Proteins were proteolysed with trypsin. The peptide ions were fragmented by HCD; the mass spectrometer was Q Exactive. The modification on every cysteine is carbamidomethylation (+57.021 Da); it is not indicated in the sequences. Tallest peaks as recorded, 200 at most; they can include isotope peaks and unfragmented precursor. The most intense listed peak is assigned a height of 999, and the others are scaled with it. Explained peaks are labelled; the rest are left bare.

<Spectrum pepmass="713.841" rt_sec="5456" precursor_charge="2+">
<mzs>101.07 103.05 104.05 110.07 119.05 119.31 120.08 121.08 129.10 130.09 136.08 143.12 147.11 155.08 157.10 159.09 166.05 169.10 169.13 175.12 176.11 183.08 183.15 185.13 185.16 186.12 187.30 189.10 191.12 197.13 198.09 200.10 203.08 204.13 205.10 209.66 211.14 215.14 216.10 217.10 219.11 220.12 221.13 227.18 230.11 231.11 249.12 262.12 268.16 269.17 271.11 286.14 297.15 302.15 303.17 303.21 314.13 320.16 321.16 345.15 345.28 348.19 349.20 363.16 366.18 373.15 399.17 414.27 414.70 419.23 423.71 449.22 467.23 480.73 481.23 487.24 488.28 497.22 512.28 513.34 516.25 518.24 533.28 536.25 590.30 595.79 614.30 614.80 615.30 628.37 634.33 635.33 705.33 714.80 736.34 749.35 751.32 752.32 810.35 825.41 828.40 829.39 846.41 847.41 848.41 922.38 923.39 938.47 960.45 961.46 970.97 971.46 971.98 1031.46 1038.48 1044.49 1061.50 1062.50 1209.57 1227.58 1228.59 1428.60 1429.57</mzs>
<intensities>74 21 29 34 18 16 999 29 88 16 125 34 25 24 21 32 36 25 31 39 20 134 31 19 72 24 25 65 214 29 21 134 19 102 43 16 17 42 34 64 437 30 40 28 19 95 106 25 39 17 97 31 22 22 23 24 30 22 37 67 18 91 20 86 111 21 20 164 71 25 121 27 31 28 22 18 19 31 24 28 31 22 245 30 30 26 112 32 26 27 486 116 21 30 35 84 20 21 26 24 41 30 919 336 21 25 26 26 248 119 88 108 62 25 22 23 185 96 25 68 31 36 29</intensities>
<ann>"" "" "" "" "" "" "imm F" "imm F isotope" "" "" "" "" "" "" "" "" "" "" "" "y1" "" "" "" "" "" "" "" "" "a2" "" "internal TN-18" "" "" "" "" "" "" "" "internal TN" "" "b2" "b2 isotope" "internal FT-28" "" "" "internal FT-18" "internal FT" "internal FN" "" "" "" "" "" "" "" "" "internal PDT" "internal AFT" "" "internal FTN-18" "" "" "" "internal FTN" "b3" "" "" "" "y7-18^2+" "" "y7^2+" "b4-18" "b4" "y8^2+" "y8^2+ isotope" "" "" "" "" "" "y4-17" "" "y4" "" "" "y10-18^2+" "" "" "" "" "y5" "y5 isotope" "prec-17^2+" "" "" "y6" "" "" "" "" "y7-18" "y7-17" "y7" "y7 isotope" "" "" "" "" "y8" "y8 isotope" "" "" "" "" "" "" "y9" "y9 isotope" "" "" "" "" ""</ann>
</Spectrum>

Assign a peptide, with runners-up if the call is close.
FAFTNPDTPFNR, confident, 99%

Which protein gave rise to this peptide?
Nicotinamide N-methyltransferase (NEMVEDRAFT_v1g209258, A7SAG4), residues 23 to 34.

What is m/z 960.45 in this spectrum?
The peak at m/z 960.45 is y8: the last 8 residues (NPDTPFNR), charge 1+.

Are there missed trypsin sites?
None present.

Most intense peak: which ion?
You are looking at imm F at m/z 120.08, which corresponds to the immonium ion of phenylalanine.